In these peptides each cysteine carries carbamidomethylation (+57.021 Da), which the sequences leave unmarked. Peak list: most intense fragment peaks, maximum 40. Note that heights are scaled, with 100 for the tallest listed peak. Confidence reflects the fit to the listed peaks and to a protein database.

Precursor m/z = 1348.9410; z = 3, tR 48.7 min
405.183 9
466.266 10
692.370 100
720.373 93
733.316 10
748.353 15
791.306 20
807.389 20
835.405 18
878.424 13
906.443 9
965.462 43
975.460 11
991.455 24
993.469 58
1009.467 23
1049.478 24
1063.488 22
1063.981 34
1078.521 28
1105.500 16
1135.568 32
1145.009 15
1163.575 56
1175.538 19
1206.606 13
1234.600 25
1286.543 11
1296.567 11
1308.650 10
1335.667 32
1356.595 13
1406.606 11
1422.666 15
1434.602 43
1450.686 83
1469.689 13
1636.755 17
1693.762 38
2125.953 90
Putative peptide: YLGPFSENTPSYLTGEYPGDYGWDT[Formyl]AGLSADPETFAK
Assignment confidence: 20%
Close rivals: YLGPFSENTPSYLTGEYPGDYGWDTAGLS[Formyl]ADPETFAK [15%]; something unlisted [65%]
Precursor neutral mass: 4043.801 Da
Annotation under the best match: y6 = 692.37, y20 = 2125.95, y14 = 1450.69, y9 = 965.46, y16 = 1693.76, y20(2+)+i = 1063.98, y13 = 1335.67, y11 = 1135.57, y10 = 1078.52, b9-H2O = 991.46, b9 = 1009.47, y20(2+) = 1063.49, y7 = 807.39, b11-H2O = 1175.54, y15 = 1636.76, y21(2+) = 1145.01, b12 = 1356.60, b13 = 1469.69, y12 = 1206.61, y8 = 878.42, y4 = 466.27

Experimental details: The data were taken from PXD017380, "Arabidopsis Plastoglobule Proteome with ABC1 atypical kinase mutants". The sample was obtained from Arabidopsis thaliana. The sample: strain: Col-0; time: 2.5 weeks growth; medium: soil, 16 hour photoperiod. Enzyme: trypsin. Instrument | Q Exactive.